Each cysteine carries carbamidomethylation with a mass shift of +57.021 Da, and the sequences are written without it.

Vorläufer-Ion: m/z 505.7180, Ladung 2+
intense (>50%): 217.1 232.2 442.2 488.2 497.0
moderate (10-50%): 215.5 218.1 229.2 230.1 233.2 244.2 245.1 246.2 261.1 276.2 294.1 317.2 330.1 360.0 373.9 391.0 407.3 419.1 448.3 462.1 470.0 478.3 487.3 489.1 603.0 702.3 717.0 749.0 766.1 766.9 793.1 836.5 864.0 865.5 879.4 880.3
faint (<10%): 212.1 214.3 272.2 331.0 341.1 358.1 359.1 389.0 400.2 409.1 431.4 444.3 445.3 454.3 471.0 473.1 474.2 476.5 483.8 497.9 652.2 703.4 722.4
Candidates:
* MINNEDM[Oxidation]K 0.99
Theoretical neutral mass: 1009.4209 Da | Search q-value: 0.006 | Protein: N-acetylmuramic acid 6-phosphate etherase (murQ, Q45582) | Organism: Bacillus subtilis
What each peak is: 217.1: a2, 497.0: precursor-H2O++, 766.1: y6, 294.1: y2, 245.1: b2, 276.2: y2-H2O, 879.4: y7, 766.9: y6 isotope, 880.3: y7 isotope, 409.1: y3, 652.2: y5, 359.1: b3, 341.1: b3-H2O, 473.1: b4, 431.4: y7-H2O++

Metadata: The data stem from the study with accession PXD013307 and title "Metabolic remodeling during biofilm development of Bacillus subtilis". The origin of the sample is Bacillus subtilis subsp. subtilis NCIB 3610 = ATCC 6051 = DSM 10. The peptides result from digestion with trypsin. Fragmentation technique: HCD. Low-resolution MS/MS; allow 0.5 m/z on fragment masses.